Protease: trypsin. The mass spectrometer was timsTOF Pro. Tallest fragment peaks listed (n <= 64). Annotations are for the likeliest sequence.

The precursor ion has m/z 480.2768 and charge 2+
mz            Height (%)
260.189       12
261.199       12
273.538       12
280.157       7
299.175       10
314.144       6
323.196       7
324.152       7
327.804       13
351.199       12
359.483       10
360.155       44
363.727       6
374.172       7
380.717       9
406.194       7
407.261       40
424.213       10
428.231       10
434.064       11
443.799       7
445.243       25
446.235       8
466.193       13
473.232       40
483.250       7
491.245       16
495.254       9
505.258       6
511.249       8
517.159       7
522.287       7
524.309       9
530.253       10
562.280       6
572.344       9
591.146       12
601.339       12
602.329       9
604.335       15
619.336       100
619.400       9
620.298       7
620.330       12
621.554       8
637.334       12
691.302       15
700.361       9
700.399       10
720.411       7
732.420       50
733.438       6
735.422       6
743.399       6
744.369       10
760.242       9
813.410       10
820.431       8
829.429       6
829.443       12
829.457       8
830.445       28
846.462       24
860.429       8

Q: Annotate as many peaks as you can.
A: y(3) (407.26), y(4) (522.29), y(5) (619.34), y(6) (732.42), y(7) (846.46), b(6) (700.36), y(4)-NH3 (505.26), y(7)-NH3 (829.44), int. LPDF (473.23)

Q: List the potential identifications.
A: INLPDFLK - 0.99

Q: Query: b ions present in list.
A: b6.

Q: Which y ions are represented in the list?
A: y3, y4, y5, y6 and y7.